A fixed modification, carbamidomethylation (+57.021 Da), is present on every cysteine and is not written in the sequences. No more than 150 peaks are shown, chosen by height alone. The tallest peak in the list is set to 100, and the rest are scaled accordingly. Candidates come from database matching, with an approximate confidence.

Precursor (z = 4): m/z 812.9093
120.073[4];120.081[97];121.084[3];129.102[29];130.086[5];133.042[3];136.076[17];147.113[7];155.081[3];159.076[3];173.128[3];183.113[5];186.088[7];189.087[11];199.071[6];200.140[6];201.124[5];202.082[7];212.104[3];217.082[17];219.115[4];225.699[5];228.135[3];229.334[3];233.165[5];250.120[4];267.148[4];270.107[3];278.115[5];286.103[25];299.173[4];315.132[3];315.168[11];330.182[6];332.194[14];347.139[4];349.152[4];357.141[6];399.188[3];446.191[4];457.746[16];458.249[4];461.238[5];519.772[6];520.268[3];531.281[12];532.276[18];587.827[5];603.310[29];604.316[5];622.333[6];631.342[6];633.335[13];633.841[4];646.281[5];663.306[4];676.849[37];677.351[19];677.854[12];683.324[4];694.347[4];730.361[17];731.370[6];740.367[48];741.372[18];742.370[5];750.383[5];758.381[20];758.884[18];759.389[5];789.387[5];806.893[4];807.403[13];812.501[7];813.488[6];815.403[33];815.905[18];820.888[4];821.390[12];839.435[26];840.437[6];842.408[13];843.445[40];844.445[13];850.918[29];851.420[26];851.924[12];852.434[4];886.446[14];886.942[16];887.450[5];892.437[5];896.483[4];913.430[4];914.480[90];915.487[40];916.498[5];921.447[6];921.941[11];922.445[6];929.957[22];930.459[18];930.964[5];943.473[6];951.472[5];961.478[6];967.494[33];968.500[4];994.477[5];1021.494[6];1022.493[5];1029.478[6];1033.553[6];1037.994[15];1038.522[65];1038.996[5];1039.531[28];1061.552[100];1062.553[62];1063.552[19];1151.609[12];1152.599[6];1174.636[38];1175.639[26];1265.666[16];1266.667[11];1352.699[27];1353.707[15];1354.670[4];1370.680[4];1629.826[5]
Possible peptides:
#1 KLTEEEIAFISESAANYSNLAQVHAAENAK	99%
Molecular formula: C141H222N38O50
Theoretical neutral mass: 3247.5997 Da
Intensity explained: 88%
Source protein: Uncharacterized protein (LOC101264478, A0A3Q7F9J2)
Residues: 191-220
Protein's organism: Solanum lycopersicum
Measured neutral mass: 3247.608 Da
Order taken from the database: K1-E6, N28-A29
Peak assignments: b9 (1061.552) | immonium F (120.081) | b8 (914.480) | y10 (1038.522) | b9 isotope (1062.553) | y7 (740.367) | b8 isotope (915.487) | b7 (843.445) | b10 (1174.636) | y13(2+) (676.849) | y15(2+) (815.403) | y9 (967.494) | y16(2+) (850.918) | y6 (603.310) | y1-H2O (129.102) | y10 isotope (1039.531) | y13 (1352.699) | y16(2+) isotope (851.420) | y8 (839.435) | b10 isotope (1175.639) | y18(2+) (929.957) | y14(2+) (758.381) | b9 2nd isotope (1063.552) | y13(2+) isotope (677.351) | y18(2+) isotope (930.459) | y7 isotope (741.372) | y15(2+) isotope (815.905) | y14(2+) isotope (758.884) | y5 (532.276) | immonium Y (136.076) | b6 (730.361) | int SE (217.082) | b8(2+) (457.746) | y12 (1265.666) | y17(2+) isotope (886.942) | y13 isotope (1353.707) | y20(2+) (1037.994) | y3 (332.194) | y17(2+) (886.446) | y12(2+) (633.335) | b7 isotope (844.445) | y16-NH3(2+) (842.408) | y16(2+) 2nd isotope (851.924) | y13(2+) 2nd isotope (677.854) | b9(2+) (531.281) | y11 (1151.609) | y12 isotope (1266.667) | int SE-CO (189.087) | y18-NH3(2+) isotope (921.941) | y3-NH3 (315.168) | int SN (202.082) | y1 (147.113) | int AN (186.088) | y8 isotope (840.437) | a9 (1033.553) | b11(2+) (631.342) | y18-NH3(2+) (921.447) | b6 isotope (731.370) | y18-NH3(2+) 2nd isotope (922.445) | y20-NH3(2+) (1029.478) | y2-H2O (200.140) | b11-H2O(2+) (622.333) | int SE-H2O (199.071) | y10(2+) (519.772) | y10-NH3 (1021.494) | y18(2+) 2nd isotope (930.964) | y19(2+) (994.477) | b8 2nd isotope (916.498) | y15 (1629.826) | y10-NH3 isotope (1022.493) | y6 isotope (604.316) | y2-NH3 (201.124) | b10(2+) (587.827) | y14(2+) 2nd isotope (759.389) | y4 (461.238) | y1-NH3 (130.086) | int NY (278.115) | y17(2+) 2nd isotope (887.450) | y7 2nd isotope (742.370) | y9 isotope (968.500) | y16(2+) 3rd isotope (852.434) | b8(2+) isotope (458.249) | y12(2+) isotope (633.841) | y15-NH3(2+) (806.893) | b8-H2O (896.483) | int NY-CO (250.120) | int NLA (299.173) | int ANY (349.152) | int AF (219.115) | immonium F isotope (121.084) | int NL (228.135) | int AEN (315.132) | int SA (159.076)

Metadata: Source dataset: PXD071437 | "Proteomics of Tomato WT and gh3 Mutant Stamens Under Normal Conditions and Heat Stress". This one is from Solanum lycopersicum. Sample conditions: strain: Micro-Tom; material: stamens from 10 mm floral buds. The protease used was trypsin. MS used: Q Exactive.